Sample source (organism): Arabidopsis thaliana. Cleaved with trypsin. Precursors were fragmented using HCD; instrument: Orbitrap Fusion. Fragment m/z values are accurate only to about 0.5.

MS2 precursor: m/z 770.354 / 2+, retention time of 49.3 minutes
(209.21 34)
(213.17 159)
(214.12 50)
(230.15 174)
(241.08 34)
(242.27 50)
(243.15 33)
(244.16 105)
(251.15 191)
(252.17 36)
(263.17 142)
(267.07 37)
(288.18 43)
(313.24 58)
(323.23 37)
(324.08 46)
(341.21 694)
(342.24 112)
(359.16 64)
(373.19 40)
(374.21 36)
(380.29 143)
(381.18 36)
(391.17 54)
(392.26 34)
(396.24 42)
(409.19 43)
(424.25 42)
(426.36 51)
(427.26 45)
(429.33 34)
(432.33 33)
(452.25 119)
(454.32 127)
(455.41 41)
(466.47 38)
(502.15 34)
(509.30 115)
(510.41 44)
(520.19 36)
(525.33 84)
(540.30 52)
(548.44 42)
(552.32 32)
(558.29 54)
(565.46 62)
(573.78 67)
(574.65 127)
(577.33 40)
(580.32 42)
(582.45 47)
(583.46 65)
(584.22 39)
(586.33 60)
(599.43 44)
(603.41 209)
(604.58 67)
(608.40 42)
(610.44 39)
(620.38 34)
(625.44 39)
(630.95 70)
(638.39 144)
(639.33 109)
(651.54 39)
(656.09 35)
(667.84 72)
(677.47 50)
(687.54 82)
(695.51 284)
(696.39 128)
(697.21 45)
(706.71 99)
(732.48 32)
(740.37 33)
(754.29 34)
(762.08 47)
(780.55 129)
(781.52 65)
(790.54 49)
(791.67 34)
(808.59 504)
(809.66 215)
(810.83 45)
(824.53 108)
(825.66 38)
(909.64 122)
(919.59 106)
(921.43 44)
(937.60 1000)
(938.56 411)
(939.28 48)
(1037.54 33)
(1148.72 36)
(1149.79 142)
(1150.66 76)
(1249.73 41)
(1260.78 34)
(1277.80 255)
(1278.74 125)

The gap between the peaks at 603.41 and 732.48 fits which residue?
Between the peaks lies a gap of 129.07, matching glutamate (E), for which the residue mass is 129.04.

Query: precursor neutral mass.
1538.693 Da, where the mass equals 2 times (m/z − 1.00728).

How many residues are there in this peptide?
13 residues long.

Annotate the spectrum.
251.15 → b2
263.17 → y2
380.29 → b3
381.18 → b3 isotope
509.30 → b4
510.41 → b4 isotope
586.33 → y5-17
603.41 → y5
604.58 → y5 isotope
610.44 → a5
620.38 → b5-18
638.39 → b5
677.47 → b6-18
695.51 → b6
696.39 → b6 isotope
732.48 → y6
780.55 → a7
790.54 → b7-18
808.59 → b7
809.66 → b7 isotope
909.64 → a8
919.59 → b8-18
937.60 → b8
938.56 → b8 isotope
1149.79 → b10
1150.66 → b10 isotope
1277.80 → b11
1278.74 → b11 isotope

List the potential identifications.
IHEEEGIEPDQLM (99%)

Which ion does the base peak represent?
m/z 937.60 is labelled b8, which refers to the first 8 residues (IHEEEGIE), charge 1+.

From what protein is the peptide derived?
Thioredoxin-like protein CDSP32, chloroplastic (CDSP32, Q9SGS4), residues 162 to 174 (other genes whose proteins hold it: 1).

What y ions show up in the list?
y2, y5 and y6.

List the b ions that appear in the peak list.
b2, b3, b4, b5, b6, b7, b8, b10 and b11.